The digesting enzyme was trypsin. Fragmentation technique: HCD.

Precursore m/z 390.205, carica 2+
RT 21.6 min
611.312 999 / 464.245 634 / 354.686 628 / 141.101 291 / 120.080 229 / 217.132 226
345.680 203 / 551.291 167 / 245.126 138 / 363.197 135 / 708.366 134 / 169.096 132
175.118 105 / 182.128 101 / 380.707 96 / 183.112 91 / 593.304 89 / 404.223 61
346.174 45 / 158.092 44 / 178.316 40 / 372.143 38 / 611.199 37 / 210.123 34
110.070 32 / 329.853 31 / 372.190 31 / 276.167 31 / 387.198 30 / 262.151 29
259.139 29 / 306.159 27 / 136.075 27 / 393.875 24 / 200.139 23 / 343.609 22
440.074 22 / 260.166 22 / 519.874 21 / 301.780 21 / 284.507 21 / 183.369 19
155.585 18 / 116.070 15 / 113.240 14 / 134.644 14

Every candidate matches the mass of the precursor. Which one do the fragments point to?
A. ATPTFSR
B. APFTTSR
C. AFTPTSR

Option B: APFTTSR. Count of matched b and y ions: 4 for A, 9 for B and 5 for C.

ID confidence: 99%
Marked peaks:
imm F: 120.08
a2: 141.10
y1-NH3: 158.09
b2: 169.10
y1: 175.12
y2-NH3: 245.13
y2: 262.15
y5^2: 306.16
y6-H2O^2: 345.68
y3-NH3: 346.17
y6^2: 354.69
y3: 363.20
y4: 464.25
y5-H2O: 593.30
y5: 611.31
y6: 708.37